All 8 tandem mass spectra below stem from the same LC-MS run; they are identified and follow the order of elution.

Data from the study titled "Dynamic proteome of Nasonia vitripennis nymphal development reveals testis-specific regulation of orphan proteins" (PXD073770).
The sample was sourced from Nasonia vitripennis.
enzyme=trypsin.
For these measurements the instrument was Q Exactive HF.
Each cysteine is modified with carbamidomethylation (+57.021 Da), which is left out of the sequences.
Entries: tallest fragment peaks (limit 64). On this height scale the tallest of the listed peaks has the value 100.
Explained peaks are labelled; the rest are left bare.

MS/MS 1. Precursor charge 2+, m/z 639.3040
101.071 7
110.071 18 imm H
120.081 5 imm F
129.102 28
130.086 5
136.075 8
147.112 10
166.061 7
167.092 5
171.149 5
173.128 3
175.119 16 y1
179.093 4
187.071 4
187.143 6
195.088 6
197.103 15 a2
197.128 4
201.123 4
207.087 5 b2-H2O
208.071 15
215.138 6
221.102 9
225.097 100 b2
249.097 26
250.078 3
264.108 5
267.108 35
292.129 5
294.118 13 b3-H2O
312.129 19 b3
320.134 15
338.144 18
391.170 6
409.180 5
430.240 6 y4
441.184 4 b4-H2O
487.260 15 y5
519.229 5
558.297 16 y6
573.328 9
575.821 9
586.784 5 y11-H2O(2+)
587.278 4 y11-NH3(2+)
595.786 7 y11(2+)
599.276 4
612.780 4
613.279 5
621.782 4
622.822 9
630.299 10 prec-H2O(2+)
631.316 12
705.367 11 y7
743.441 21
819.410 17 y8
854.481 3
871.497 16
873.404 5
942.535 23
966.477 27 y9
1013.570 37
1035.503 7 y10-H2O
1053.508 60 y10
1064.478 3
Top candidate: SHSFNFAGPTGR (confidence 99%)
Formula: C56H80N18O17 | Intensity explained: 47% | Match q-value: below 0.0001 | Residues whose order the peaks leave open: P9-G11

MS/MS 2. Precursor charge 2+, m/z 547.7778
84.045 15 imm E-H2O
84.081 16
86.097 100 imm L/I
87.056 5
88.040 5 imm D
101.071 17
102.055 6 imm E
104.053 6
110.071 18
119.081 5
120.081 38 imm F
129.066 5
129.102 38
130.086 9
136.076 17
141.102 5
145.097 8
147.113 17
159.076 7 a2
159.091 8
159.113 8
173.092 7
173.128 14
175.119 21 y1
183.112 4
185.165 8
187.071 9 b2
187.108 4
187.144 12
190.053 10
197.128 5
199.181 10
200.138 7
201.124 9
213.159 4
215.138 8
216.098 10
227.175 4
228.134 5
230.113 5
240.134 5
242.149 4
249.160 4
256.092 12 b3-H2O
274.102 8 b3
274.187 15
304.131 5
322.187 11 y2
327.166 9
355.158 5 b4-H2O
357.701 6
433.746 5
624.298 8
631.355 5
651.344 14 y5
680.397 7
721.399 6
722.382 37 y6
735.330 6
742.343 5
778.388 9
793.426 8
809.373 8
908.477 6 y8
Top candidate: ADSVASLEFR (confidence 99%)
Formula: C47H75N13O17 | Intensity explained: 41% | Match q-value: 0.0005 | Residues whose order the peaks leave open: A1-D2, S6-E8

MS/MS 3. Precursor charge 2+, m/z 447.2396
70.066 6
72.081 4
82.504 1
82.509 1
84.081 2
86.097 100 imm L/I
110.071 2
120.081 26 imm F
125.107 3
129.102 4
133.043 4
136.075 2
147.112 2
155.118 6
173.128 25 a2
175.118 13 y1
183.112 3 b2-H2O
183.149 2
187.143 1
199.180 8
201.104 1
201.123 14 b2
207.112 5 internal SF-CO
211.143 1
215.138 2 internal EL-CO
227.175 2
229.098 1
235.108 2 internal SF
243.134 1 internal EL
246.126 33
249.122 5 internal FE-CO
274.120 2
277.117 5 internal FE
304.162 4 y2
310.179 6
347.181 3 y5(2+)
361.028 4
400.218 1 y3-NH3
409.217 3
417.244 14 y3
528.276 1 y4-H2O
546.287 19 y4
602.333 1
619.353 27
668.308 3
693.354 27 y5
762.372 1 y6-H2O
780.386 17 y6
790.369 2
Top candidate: LSFELER (confidence 99%)
Formula: C40H64N10O13 | Intensity explained: 68% | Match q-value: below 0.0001 | Residues whose order the peaks leave open: none

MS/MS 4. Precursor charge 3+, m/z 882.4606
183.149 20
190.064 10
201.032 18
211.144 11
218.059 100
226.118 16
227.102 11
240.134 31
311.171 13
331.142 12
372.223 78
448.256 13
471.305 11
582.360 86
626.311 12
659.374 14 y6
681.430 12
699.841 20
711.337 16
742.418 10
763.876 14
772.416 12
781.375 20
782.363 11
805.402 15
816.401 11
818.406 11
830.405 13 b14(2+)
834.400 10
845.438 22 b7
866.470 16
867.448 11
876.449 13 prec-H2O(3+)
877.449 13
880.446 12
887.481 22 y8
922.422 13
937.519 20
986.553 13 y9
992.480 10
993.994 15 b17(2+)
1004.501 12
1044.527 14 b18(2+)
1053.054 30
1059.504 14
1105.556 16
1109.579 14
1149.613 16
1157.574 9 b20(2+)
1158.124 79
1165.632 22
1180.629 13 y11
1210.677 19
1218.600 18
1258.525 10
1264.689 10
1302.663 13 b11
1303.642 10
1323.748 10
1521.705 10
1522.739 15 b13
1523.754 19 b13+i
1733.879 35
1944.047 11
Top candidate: ARPEFMLPVNFYGHVIDTPEGKK (confidence 90%)
Formula: C122H185N31O33S | Intensity explained: 16% | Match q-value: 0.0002 | Residues whose order the peaks leave open: A1-L7, P8-F11, I16-D17, P19-E20, G21-K23
Probably mixed in: GCIPLGSGVDGTHAISNSQLVPLPQK, charge 3, m/z 882.47; its peaks: 218.059 [b2], 331.142 [b3], 372.223 [y3], 582.360 [y5], 681.430 [y6], 1210.677 [y11]

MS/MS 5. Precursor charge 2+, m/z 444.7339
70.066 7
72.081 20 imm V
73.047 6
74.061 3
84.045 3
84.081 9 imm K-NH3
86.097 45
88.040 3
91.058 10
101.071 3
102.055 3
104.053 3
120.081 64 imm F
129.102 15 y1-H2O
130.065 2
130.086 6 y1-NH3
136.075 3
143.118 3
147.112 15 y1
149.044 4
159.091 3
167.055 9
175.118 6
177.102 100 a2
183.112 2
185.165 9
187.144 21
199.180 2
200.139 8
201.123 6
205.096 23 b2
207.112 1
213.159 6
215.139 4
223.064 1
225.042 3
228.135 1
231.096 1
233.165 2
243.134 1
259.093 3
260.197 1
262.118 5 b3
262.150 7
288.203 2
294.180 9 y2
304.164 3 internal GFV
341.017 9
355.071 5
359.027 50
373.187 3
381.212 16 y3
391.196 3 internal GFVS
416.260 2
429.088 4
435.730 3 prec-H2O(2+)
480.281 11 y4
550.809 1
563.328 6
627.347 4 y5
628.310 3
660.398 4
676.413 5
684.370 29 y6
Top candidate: GFGFVSFK (confidence 99%)
Formula: C45H61N9O10 | Intensity explained: 54% | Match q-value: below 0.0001 | Residues whose order the peaks leave open: G1-F2

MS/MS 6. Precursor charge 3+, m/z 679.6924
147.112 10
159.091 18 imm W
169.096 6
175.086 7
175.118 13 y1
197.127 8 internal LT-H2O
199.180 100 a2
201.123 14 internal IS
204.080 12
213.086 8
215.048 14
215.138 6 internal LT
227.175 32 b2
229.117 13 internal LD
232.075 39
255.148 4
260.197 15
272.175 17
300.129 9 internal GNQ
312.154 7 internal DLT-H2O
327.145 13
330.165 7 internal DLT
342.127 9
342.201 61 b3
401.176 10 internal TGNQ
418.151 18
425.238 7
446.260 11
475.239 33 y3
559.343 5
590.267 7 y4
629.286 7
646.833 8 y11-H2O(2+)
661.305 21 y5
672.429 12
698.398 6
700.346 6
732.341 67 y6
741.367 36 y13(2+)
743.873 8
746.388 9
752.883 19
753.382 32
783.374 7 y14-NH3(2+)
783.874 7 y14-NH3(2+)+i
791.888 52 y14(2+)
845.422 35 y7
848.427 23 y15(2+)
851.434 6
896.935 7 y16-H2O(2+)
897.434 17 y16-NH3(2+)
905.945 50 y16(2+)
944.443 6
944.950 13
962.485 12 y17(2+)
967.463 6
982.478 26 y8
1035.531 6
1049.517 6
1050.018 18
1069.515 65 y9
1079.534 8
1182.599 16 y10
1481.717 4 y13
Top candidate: LLDLTGNQISHIAADNWR (confidence 90%)
Formula: C89H141N27O28 | Intensity explained: 69% | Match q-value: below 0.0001 | Residues whose order the peaks leave open: G6-Q8, N16-W17

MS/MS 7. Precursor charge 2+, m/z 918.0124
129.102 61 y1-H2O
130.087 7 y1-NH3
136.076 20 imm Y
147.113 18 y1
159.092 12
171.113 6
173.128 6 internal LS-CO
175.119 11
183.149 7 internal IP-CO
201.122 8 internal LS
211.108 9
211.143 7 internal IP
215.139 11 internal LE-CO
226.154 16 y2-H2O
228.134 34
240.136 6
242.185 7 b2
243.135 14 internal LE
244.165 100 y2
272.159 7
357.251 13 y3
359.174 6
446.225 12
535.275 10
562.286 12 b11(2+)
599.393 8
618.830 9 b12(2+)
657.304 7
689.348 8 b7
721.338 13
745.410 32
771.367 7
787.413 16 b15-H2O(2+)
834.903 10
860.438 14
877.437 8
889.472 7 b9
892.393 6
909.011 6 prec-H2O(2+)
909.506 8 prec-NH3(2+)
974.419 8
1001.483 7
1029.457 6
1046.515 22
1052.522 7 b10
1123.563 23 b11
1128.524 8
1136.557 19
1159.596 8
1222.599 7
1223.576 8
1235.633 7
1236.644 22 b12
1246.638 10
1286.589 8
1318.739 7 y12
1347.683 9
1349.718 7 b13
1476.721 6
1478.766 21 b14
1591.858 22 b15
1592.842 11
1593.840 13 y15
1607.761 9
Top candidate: KLSTSGDSLYAILEIPK (confidence 99%)
Formula: C83H139N19O27 | Intensity explained: 57% | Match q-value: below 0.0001 | Residues whose order the peaks leave open: K1-L2, S3-S5, G6-D7, S8-L9

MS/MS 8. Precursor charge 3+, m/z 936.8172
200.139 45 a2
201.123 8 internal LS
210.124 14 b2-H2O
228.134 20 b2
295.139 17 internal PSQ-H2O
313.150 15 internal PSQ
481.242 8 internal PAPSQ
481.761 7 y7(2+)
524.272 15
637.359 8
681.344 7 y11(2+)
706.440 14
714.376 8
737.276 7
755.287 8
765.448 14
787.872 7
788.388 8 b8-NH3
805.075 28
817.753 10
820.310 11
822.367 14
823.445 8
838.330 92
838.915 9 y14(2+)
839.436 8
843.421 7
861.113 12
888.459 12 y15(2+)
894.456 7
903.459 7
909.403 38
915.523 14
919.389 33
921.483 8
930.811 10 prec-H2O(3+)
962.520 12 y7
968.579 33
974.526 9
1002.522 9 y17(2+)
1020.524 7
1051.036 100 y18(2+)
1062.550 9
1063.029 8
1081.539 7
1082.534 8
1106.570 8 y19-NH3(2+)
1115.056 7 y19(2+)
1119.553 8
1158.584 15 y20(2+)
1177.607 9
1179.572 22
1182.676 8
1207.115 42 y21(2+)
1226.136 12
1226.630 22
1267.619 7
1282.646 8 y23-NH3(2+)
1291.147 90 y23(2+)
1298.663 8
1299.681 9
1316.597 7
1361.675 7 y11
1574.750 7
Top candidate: QVPAPSQPEVVLSDVNADFLNEQRR (confidence 90%)
Formula: C121H194N36O41 | Intensity explained: 45% | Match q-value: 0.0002 | Residues whose order the peaks leave open: Q1-V2, P3-A4, E9-V10, L12-D14, V15-D18, F19-R25